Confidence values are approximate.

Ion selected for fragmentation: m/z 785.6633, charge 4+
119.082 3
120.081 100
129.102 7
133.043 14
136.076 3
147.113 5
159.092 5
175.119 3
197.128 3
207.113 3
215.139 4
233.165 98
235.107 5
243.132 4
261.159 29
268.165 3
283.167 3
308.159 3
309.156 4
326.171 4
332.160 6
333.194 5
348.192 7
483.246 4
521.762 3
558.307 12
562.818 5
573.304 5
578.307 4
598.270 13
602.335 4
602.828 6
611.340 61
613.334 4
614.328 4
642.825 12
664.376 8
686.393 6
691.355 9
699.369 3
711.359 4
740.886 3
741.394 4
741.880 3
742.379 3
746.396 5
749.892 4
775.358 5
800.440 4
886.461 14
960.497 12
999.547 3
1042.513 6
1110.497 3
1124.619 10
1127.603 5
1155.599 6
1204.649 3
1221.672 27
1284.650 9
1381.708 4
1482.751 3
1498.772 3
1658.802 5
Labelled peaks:
- y1+, 147.113
- y2+, 333.194
- y4+, 558.307
- y5+, 686.393
- y6+, 800.440
- y9+, 1124.619
- y9++, 562.818
- y10+, 1221.672
- y10++, 611.340
- y11+, 1381.708
- y11++, 691.355
- y12+, 1482.751
- y12++, 741.880
- y25+++, 960.497
- b2+, 261.159
- b3+, 348.192
- y1-H2O+, 129.102
- y10-NH3+, 1204.649
- y10-NH3++, 602.828
- b12-H2O+, 1284.650
- b13-H2O++, 699.369
- a2+, 233.165
- internal-PV, 197.128
- internal-TL, 215.139
- internal-IE, 243.132
- internal-PVA, 268.165
- internal-PPN, 309.156
- internal-PPNINK, 664.376
- Imm-F, 120.081
- Imm-C(cam), 133.043
- Imm-W, 159.092
- y12++ 13C, 742.379
Top hit: FLSDDSTLRPVAIELTC[Carbamidomethyl]PPNINKPQWK (prob. 90%)
Modified residues: carbamidomethylation on C17; Monoisotopic mass: 3138.6172 Da; Explained intensity: 75%; Bond coverage: 11 of 26; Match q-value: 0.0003; Cleavage: one end was not made by the enzyme; Order taken from the database: F1-L2, D4-L15, P19-I21, P24-Q25

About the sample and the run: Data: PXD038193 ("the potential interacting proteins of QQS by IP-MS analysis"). The sample was sourced from Arabidopsis thaliana. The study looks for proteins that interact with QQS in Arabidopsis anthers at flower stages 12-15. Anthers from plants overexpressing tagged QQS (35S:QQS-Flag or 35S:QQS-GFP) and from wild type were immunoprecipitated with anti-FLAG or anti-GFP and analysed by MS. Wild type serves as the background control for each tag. Conditions of this sample: material: anthers; time: flower stage 12-15; genotype: wild type; extract: anti-FLAG immunoprecipitation. Protein cleavage by trypsin. Tandem mass spectra were obtained on LTQ by means of HCD fragmentation.